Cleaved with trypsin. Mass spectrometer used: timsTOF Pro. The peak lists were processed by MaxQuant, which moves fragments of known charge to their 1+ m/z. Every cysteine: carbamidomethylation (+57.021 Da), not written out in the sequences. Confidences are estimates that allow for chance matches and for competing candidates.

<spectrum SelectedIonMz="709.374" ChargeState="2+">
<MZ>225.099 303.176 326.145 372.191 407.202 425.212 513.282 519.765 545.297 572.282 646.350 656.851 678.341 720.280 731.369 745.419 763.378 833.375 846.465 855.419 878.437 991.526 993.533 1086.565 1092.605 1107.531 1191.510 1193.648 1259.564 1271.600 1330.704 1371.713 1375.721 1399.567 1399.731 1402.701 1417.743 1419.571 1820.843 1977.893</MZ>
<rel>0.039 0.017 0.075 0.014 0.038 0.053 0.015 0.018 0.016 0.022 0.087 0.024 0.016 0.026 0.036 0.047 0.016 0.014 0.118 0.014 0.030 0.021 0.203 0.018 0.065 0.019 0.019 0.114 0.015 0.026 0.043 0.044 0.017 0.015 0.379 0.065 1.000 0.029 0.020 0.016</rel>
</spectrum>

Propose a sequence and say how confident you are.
{"SHTVFTVTLEQR": 0.99}

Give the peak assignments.
- 303.176: y2
- 545.297: y4
- 646.350: y5
- 745.419: y6
- 846.465: y7
- 993.533: y8
- 1092.605: y9
- 1193.648: y10
- 1330.704: y11
- 225.099: b2
- 326.145: b3
- 425.212: b4
- 572.282: b5
- 656.851: y11-H2O²⁺
- 407.202: b4-H2O
- 1417.743: precursor